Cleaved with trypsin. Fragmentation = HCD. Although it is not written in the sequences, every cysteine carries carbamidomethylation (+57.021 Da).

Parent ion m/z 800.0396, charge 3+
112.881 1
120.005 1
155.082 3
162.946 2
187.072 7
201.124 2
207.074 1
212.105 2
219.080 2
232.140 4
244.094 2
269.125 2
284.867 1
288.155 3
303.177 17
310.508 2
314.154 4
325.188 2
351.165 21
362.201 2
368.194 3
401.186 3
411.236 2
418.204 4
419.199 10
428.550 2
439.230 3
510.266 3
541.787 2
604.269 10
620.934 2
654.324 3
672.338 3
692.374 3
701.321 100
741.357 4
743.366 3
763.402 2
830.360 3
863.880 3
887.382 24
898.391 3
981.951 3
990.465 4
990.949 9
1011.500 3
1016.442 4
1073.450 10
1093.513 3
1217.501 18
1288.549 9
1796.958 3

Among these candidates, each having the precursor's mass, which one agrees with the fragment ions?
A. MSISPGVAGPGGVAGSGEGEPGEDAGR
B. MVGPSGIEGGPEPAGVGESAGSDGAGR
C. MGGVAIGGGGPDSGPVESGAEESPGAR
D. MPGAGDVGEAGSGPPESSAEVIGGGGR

A; MSISPGVAGPGGVAGSGEGEPGEDAGR.

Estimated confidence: 99%
Fragment assignments: 232.140 = y2 +GR | 303.177 = y3 +A | 418.204 = y4 +D | 604.269 = y6 +GE | 701.321 = y7 +P | 351.165 = y7^2 | 830.360 = y8 +E | 887.382 = y9 +G | 1016.442 = y10 +E | 1073.450 = y11 +G | 1217.501 = y13 +GS | 1288.549 = y14 +A | 863.880 = y20^2 | 990.465 = y23^2 +PGV | 219.080 = b2 +MS | 419.199 = b4 +IS | 672.338 = b7 +PGV | 743.366 = b8 +A | 1011.500 = b12 | 981.951 = y23-17^2 | 314.154 = b3-18 | 401.186 = b4-18 | 654.324 = b7-18 | 155.082 = internal PG | 187.072 = internal GE | 201.124 = internal SI | 212.105 = internal GPG | 244.094 = internal GEG | 269.125 = internal GPGG | 288.155 = internal SIS | 325.188 = internal PGVA | 439.230 = internal PGGVAG